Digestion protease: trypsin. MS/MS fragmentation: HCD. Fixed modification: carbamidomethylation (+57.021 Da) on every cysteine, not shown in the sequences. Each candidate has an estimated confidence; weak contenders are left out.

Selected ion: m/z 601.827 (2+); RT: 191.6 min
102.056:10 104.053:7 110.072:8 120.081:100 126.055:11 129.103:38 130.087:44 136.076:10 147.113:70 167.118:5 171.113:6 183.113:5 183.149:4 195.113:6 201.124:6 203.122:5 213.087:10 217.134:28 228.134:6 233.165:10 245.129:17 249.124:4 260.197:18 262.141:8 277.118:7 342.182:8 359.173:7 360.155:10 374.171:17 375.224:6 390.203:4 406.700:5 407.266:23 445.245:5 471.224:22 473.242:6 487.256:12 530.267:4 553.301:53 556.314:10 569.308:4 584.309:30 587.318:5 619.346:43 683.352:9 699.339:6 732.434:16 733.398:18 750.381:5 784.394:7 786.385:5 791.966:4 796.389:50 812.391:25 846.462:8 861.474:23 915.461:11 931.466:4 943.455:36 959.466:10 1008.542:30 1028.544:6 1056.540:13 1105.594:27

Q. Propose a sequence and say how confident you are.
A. PPFELPDFIK
Match probability: 0.99

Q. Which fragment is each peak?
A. imm. F 120.081, y1 147.113, y9++ 553.301, b7 796.389, y1-NH3 130.087, y5 619.346, y1-H2O 129.103, b8 943.455, b5 584.309, y8 1008.542, internal PF-CO 217.134, y9 1105.594, y3 407.266, y7 861.474, b4 471.224, y2 260.197, internal PFE 374.171, internal PF 245.129, y6 732.434, b9 1056.540, internal PFEL 487.256, a8 915.461, imm. E 102.056, a5 556.314, internal PDF 360.155, internal PD 213.087, b3 342.182, internal FE 277.118, b2 195.113, internal LPDF 473.242, a9 1028.544, internal PFELPD 699.339, a2 167.118, internal FE-CO 249.124, internal FEL 390.203

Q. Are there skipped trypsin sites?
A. It has none.

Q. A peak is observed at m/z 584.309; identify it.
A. At m/z 584.309 the ion is b5, which denotes the first 5 residues (PPFEL), charge 1+.

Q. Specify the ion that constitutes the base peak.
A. m/z 120.081 corresponds to imm. F, i.e. the immonium ion of phenylalanine.